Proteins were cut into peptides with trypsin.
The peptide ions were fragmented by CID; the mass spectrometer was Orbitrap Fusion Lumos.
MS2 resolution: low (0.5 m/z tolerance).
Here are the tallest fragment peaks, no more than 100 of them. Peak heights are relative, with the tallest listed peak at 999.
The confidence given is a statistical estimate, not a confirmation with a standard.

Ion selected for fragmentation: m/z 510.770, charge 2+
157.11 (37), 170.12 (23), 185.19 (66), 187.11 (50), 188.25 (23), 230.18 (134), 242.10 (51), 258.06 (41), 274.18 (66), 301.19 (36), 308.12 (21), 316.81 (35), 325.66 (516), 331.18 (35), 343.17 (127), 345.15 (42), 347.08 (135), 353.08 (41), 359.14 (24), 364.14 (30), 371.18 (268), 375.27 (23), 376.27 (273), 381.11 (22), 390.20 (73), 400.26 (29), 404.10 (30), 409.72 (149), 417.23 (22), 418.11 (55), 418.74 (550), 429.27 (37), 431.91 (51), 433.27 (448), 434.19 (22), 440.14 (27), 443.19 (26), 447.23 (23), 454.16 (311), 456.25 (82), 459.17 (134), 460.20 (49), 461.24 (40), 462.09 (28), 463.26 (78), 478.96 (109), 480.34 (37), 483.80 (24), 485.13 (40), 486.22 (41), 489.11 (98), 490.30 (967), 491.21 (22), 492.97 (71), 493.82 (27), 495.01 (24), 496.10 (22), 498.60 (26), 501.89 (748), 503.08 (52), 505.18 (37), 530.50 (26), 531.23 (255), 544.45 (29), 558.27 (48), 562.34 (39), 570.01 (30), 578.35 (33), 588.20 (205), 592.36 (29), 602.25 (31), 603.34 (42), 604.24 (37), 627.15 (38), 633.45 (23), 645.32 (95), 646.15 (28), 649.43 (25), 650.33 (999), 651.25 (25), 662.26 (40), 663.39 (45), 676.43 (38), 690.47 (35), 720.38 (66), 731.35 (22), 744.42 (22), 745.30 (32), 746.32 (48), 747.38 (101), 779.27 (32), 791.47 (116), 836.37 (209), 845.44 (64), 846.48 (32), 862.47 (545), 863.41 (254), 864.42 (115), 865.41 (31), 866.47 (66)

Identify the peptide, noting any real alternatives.
LAGEC[+57.0215]GGK[+229.1629]
Est. probability: 99%
Next best: none

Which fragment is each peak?
650.33 [y4] | 490.30 [y3] | 501.89 [precursor-H2O^2] | 418.74 [y6^2] | 325.66 [y4^2] | 433.27 [y2] | 454.16 [y7^2] | 376.27 [y1] | 371.18 [b4] | 531.23 [b5] | 836.37 [y6] | 588.20 [b6] | 409.72 [y6-H2O^2] | 343.17 [a4] | 645.32 [b7] | 185.19 [b2] | 242.10 [b3] | 157.11 [a2] | 646.15 [b7 isotope] | 651.25 [y4 isotope] | 491.21 [y3 isotope] | 434.19 [y2 isotope]

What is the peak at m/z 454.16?
m/z 454.16 = y7^2; the last 7 residues (AGECGGK), charge 2+.